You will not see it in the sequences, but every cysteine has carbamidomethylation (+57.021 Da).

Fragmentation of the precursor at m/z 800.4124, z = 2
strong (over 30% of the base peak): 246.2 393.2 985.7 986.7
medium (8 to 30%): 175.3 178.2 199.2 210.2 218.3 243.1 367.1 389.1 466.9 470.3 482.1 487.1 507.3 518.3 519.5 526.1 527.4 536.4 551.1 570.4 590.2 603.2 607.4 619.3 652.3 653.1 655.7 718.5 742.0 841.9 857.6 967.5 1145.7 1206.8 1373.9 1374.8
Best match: LIGGNCPGLVTNGEAK (good, 90%)
Monoisotopic mass: 1598.8086 Da
Precursor mass error: +1.0 ppm
Share of listed intensity explained: 37%
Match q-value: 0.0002
Protein: Succinate--CoA ligase [ADP-forming] subunit alpha (sucD, Q9RUY2)
Stretches of unproven order: G3-N5, P7-L9, N12-E14, A15-K16
Explained peaks:
- a2, 199.2
- y2, 218.3
- y5, 518.3
- y6, 619.3
- y7, 718.5
- y10, 985.7
- y10 isotope, 986.7
- y11, 1145.7
- y14, 1373.9
- y14 isotope, 1374.8

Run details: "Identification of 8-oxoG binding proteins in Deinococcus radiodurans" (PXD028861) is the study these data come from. The sample comes from Deinococcus radiodurans R1 = ATCC 13939 = DSM 20539. Proteins were cut into peptides with trypsin. Fragmentation by HCD. Fragment tolerance: 0.5 m/z.